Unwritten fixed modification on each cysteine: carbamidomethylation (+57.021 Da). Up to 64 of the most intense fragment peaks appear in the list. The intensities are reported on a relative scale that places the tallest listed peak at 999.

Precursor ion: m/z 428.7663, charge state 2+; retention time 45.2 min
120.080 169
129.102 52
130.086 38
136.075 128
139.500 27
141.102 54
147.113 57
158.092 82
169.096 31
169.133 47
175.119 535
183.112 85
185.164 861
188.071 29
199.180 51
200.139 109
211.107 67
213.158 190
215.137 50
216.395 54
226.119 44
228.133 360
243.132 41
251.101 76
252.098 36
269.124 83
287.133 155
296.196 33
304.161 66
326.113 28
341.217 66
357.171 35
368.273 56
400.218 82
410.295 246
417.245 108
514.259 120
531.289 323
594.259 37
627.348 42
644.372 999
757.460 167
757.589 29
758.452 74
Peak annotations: 158.092 = y(1)-NH3+, 175.119 = y(1)+, 185.164 = a(2)+, 200.139 = LN-CO internal, 213.158 = b(2)+, 215.137 = IE-CO internal, 228.133 = LN internal, 243.132 = IE internal, 287.133 = y(2)-NH3+, 304.161 = y(2)+, 341.217 = ILN internal, 400.218 = y(3)-NH3+, 417.245 = y(3)+, 514.259 = y(4)-NH3+, 531.289 = y(4)+, 627.348 = y(5)-NH3+, 644.372 = y(5)+, 757.460 = y(6)+
Leading candidate: VILNIER, probability 99%
Mods: none; Elemental formula: C38H69N11O11; Error: +0.3 ppm; Species: Proteus mirabilis; Order taken from the database: none

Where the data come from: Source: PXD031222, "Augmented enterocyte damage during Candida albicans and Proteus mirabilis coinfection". Species in the dataset: Candida albicans and Proteus mirabilis HI4320. The enzyme used for digestion was trypsin. MS used: Q Exactive HF.